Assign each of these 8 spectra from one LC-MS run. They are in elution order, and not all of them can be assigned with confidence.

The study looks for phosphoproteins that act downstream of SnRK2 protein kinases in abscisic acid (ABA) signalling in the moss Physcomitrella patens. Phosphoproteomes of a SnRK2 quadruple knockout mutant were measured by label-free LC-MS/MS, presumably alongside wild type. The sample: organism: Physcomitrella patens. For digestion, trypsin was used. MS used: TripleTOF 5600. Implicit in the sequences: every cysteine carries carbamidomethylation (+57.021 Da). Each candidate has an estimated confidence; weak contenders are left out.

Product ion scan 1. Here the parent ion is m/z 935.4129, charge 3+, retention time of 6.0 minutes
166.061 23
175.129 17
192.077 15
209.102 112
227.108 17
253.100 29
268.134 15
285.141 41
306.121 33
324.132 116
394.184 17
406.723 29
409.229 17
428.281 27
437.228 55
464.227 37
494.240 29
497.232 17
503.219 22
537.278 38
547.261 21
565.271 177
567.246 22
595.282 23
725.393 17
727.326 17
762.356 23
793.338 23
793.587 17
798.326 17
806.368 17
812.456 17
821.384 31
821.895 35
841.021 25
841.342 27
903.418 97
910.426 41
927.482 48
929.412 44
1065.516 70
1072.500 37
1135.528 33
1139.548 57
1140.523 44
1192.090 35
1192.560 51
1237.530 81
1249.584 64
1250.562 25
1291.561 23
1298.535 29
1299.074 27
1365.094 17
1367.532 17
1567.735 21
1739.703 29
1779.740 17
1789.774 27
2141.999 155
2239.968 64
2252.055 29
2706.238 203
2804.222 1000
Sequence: AHDLQPSTSQPEFEPDDSEVS[Phospho]PRR
Match confidence: fairly confident, 85%
Could also be: none
Bond coverage: 8 of 23
Marked peaks: {"b2": 209.102, "b3-H2O": 306.121, "b3": 324.132, "y7-H3PO4++": 406.723, "y3": 428.281, "y8-H3PO4++": 464.227, "HDLQ internal": 494.240, "PEFE internal": 503.219, "a5": 537.278, "b5-H2O": 547.261, "b5": 565.271, "y4": 595.282, "y6-H3PO4": 725.393, "y6-NH3": 806.368, "y7-H3PO4": 812.456, "y14-H3PO4++": 821.384, "y7": 910.426, "y8-H3PO4": 927.482, "precursor-H2O+++": 929.412, "b10": 1065.516, "y20-H3PO4++": 1135.528, "y10-H3PO4": 1139.548, "y21-H3PO4++": 1192.090, "y10": 1237.530, "y22-H3PO4++": 1249.584, "b14": 1567.735, "y14": 1739.703, "y19-H3PO4": 2141.999, "y19": 2239.968, "precursor": 2804.222}

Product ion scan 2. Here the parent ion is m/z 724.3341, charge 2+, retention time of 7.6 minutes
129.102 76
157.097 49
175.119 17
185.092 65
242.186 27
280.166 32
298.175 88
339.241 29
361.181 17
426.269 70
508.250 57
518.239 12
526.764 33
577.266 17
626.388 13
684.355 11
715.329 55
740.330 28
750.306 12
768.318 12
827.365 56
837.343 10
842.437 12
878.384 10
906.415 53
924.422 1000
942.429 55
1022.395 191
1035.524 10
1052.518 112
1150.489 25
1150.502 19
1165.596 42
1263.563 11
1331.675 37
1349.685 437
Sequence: SPIKPSYS[Phospho]FGER
Match confidence: fairly confident, 95%
Could also be: SPIKPS[Phospho]YSFGER (doubtful, 5%)
Localization is not certain.
Bond coverage: 6 of 11
Marked peaks, taking the likeliest candidate: {"a2": 157.097, "y1": 175.119, "b2": 185.092, "IK internal": 242.186, "b3-H2O": 280.166, "b3": 298.175, "PIK internal": 339.241, "y3": 361.181, "b4": 426.269, "y4": 508.250, "y9-H3PO4++": 526.764, "y5-H3PO4": 577.266, "precursor-H2O++": 715.329, "y6-H3PO4": 740.330, "y7-H3PO4": 827.365, "b8-H3PO4": 842.437, "y8-H3PO4": 924.422, "y8": 1022.395, "y9-H3PO4": 1052.518, "y9": 1150.489, "y10-H3PO4": 1165.596, "y10": 1263.563}

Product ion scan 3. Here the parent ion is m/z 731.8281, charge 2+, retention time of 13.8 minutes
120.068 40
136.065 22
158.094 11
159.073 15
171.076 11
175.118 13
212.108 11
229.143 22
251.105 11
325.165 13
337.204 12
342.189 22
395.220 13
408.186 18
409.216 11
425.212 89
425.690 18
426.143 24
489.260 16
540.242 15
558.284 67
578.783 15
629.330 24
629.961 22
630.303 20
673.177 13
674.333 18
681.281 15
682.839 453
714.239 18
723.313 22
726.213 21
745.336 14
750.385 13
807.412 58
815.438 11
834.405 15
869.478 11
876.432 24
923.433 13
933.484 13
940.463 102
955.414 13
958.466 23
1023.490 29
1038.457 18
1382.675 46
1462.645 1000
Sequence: ANRFS[Phospho]GPLDYSR
Match confidence: confident, 99%
Could also be: none
Bond coverage: 7 of 11
Marked peaks: {"a2": 158.094, "y1": 175.118, "b3-NH3": 325.165, "b3": 342.189, "y3-NH3": 408.186, "y3": 425.212, "b4": 489.260, "y4": 540.242, "b5-H3PO4": 558.284, "precursor-H3PO4++": 682.839, "precursor-NH3++": 723.313, "y6": 750.385, "y7": 807.412, "y8-H3PO4": 876.432, "b9-H3PO4": 940.463, "y9-H3PO4": 1023.490, "b9": 1038.457, "precursor": 1462.645}

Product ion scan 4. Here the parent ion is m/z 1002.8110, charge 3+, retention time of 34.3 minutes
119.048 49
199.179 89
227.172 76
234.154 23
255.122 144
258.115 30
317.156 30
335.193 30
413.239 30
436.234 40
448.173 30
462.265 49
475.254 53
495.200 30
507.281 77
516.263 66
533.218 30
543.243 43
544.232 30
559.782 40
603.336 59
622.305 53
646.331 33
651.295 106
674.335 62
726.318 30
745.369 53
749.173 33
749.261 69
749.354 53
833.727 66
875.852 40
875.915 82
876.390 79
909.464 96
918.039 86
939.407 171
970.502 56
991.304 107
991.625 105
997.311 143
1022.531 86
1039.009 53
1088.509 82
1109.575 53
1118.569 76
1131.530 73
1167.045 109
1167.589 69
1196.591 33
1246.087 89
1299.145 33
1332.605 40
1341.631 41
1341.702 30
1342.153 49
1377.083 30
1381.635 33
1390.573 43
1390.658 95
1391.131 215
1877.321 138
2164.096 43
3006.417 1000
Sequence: IISSDSAASGT[Phospho]PVRVDSSSSISSLDATTSK
Match confidence: tentative, 40%
Could also be: IISSDSAASGTPVRVDS[Phospho]SSSISSLDATTSK (doubtful, 25%); IISSDSAASGTPVRVDSS[Phospho]SSISSLDATTSK (doubtful, 15%)
Localization is not certain.
Marked peaks, taking the likeliest candidate: {"a2": 199.179, "b2": 227.172, "y3": 335.193, "y4": 436.234, "y5": 507.281, "b5": 516.263, "y6": 622.305, "b7": 674.335, "b8": 745.369, "y9": 909.464, "y10": 1022.531, "y21-H3PO4++": 1039.009, "y11": 1109.575, "y22++": 1131.530, "y23++": 1167.045, "y12": 1196.591, "y25++": 1246.087, "y28-H3PO4++": 1341.631, "y28-H2O++": 1381.635, "y22-H3PO4": 2164.096, "precursor": 3006.417}

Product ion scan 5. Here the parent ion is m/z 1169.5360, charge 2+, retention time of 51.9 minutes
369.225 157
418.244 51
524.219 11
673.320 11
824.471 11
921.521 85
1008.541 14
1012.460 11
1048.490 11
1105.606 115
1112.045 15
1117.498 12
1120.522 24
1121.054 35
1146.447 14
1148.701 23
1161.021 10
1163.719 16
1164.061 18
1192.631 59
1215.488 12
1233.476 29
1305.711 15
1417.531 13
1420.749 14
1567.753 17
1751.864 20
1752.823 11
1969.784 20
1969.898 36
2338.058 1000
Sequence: S[Phospho]SSSASALM[Oxidation]DLSPSPPTSAVPPR
Match confidence: doubtful, 25%
Could also be: SSSSAS[Phospho]ALM[Oxidation]DLSPSPPTSAVPPR (doubtful, 20%); SSSS[Phospho]ASALM[Oxidation]DLSPSPPTSAVPPR (doubtful, 15%); SSS[Phospho]SASALM[Oxidation]DLSPSPPTSAVPPR (doubtful, 15%)
Localization is not certain.
Marked peaks, taking the likeliest candidate: {"y3": 369.225, "b8-H3PO4": 673.320, "y8": 824.471, "y9": 921.521, "y10": 1008.541, "y11": 1105.606, "b11": 1146.447, "precursor-NH3++": 1161.021, "y12": 1192.631, "b12": 1233.476, "y13": 1305.711, "b14": 1417.531, "y14": 1420.749, "y15": 1567.753, "precursor": 2338.058}

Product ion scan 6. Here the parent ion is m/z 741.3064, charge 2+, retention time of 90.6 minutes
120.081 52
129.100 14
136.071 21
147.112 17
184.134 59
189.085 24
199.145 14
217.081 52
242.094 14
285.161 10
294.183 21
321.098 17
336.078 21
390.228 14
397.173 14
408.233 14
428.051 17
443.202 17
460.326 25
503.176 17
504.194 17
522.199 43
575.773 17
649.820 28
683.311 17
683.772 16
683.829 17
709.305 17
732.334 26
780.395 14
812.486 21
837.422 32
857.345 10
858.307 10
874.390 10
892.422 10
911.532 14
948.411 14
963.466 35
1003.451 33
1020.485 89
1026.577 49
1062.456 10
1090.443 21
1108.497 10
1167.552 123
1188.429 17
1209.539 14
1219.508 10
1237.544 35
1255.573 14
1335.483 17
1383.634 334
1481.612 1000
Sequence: SEFGGS[Phospho]GRSENFK
Match confidence: confident, 99%
Could also be: none
Bond coverage: 6 of 12
Marked peaks: {"F immonium": 120.081, "y1-H2O": 129.100, "y1": 147.112, "a2": 189.085, "b2": 217.081, "y2": 294.183, "y6": 780.395, "y7": 837.422, "b8": 858.307, "y9-H3PO4": 963.466, "y10-H3PO4": 1020.485, "b11-H3PO4": 1090.443, "y11-H3PO4": 1167.552, "b11": 1188.429, "b12": 1335.483}

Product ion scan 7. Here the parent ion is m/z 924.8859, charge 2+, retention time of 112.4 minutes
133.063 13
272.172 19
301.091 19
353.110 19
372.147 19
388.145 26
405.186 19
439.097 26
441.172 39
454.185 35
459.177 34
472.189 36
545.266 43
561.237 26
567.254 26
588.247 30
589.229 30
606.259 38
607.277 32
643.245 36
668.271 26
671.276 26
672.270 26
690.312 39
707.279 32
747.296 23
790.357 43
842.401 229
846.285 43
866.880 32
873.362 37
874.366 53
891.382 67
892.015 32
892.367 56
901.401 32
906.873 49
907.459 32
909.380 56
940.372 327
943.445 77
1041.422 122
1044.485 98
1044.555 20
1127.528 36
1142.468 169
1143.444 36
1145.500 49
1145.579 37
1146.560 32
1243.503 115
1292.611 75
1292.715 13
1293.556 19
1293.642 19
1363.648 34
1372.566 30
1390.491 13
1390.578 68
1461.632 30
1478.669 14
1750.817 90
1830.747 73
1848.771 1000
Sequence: SNADAFTTTPAESAET[Phospho]R
Match confidence: leaning, 70%
Could also be: SNADAFTTTPAES[Phospho]AETR (doubtful, 30%)
Localization is not certain.
Marked peaks, taking the likeliest candidate: {"NADA internal": 372.147, "b4": 388.145, "b5-H2O": 441.172, "b5": 459.177, "y5-H3PO4": 545.266, "b6-H2O": 588.247, "b6-NH3": 589.229, "b6": 606.259, "y5": 643.245, "y8-H3PO4": 842.401, "b9-H2O": 891.382, "b9-NH3": 892.367, "b9": 909.380, "y8": 940.372, "y9-H3PO4": 943.445, "y9": 1041.422, "y10-H3PO4": 1044.485, "y10": 1142.468, "y11": 1243.503, "y12-H3PO4": 1292.611, "b13": 1293.556, "y13-H3PO4": 1363.648, "y12-H2O": 1372.566, "y12": 1390.578, "y13": 1461.632, "y14-H3PO4": 1478.669}

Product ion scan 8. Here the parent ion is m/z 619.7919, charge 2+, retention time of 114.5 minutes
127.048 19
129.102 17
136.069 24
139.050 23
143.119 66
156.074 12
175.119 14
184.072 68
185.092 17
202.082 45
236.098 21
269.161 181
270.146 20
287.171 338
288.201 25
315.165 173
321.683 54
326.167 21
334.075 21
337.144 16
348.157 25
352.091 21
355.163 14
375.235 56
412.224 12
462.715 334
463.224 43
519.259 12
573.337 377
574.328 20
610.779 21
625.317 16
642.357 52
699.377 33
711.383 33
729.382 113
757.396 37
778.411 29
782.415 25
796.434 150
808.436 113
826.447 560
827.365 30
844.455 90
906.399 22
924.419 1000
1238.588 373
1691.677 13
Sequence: GSGIPSS[Phospho]PTSIR
Match confidence: confident, 98%
Could also be: none
Bond coverage: 7 of 11
Marked peaks: {"b2-H2O": 127.048, "y1": 175.119, "b3-H2O": 184.072, "PS internal": 185.092, "b3": 202.082, "a4": 287.171, "y2": 288.201, "b4": 315.165, "y6-H3PO4++": 321.683, "PSS[Phospho] internal": 352.091, "y3": 375.235, "b5": 412.224, "y8++": 462.715, "y9++": 519.259, "y5": 573.337, "precursor-H2O++": 610.779, "y6-H3PO4": 642.357, "y7-H3PO4": 729.382, "y8-H3PO4": 826.447, "y7": 827.365, "y8-H2O": 906.399, "y8": 924.419}